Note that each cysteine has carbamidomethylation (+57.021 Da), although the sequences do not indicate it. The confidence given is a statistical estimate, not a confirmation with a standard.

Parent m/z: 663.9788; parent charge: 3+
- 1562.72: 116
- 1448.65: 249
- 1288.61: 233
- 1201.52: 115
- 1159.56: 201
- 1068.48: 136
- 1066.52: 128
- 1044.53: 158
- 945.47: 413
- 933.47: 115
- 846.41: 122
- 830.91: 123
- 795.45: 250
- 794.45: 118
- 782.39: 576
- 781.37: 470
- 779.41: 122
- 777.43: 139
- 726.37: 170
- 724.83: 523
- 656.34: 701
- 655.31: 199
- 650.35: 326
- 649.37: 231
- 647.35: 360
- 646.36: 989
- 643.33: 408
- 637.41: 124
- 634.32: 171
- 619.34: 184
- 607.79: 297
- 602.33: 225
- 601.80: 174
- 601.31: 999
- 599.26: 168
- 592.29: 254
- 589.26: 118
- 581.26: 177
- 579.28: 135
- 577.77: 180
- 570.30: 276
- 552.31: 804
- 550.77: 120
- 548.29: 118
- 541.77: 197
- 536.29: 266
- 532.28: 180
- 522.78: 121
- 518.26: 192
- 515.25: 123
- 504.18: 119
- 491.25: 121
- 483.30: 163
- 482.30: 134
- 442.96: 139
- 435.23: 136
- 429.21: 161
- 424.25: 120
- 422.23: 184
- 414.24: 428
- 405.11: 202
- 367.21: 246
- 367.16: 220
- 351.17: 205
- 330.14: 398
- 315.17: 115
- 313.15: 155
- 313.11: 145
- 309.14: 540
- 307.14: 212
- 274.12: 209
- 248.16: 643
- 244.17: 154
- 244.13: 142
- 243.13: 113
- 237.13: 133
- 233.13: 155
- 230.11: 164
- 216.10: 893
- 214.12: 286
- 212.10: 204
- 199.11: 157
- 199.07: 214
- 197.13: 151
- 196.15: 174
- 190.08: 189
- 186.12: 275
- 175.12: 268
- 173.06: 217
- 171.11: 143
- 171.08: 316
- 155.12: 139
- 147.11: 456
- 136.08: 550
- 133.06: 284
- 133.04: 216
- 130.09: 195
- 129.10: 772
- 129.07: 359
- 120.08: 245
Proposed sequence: TNNVICEDVYYKQDTK
Confidence: 0.99
Mods: only the fixed ones | Elemental formula: C85H132N22O31S | Precursor error: -0.2 ppm | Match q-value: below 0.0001 | Neutral mass: 1988.915 Da | Stretches of unproven order: T1-N2, Q13-D14
Identified fragments: 129.10 y1-H2O, 130.09 y1-NH3, 133.04 immonium C(cam), 136.08 immonium Y, 147.11 y1, 199.07 b2-NH3, 216.10 b2, 248.16 y2, 313.11 b3-NH3, 330.14 b3, 405.11 int. CED, 429.21 b4, 491.25 y4, 504.18 int. CEDV, 522.78 y8++, 619.34 y5, 724.83 y11++, 781.37 y12++, 782.39 y6, 830.91 y13++, 945.47 y7, 1044.53 y8, 1159.56 y9, 1288.61 y10, 1448.65 y11

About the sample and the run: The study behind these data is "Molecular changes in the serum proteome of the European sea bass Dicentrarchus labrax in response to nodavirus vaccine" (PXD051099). This one is from Dicentrarchus labrax. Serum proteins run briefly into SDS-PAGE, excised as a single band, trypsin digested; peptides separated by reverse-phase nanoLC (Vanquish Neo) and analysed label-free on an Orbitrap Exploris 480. Sample conditions: material: blood serum. The protease here was trypsin. Run on Orbitrap Exploris 480.